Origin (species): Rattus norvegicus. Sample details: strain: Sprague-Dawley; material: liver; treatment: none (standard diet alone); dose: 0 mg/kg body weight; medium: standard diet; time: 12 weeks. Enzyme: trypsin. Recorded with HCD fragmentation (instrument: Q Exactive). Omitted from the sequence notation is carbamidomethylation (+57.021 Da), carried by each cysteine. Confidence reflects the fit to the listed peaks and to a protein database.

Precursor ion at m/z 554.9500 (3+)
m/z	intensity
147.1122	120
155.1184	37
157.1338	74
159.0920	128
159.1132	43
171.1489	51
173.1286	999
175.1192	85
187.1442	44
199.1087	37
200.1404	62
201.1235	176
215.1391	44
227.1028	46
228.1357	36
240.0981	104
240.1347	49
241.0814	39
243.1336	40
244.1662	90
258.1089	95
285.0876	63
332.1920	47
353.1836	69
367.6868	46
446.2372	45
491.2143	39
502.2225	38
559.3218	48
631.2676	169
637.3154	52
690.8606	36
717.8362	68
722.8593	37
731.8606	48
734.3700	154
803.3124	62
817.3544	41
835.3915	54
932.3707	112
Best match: SIEQLEKEM(ox)LNGQK (90%)
Formula: C69H119N19O26S
Error: -0.8 ppm
Matched intensity: 54%
Cleavages seen: 6 of 13
From protein: Glycerol-3-phosphate dehydrogenase [NAD(+)], cytoplasmic (Gpd1, O35077)
Species: Rattus norvegicus
Neutral mass: 1661.828 Da
Order not shown by the fragments: S1-I2, E3-K7, E8-M9, G12-Q13
Marked peaks:
y1+: 147.1122
a2+: 173.1286
internal LN-CO: 200.1404
b2+: 201.1235
internal IE-CO: 215.1391
internal LN: 228.1357
internal EQ-H2O: 240.0981
internal IE: 243.1336
internal EQ: 258.1089
y3+: 332.1920
y4+: 446.2372
y5+: 559.3218
y12-H2O++: 722.8593
y12++: 731.8606
y7+: 835.3915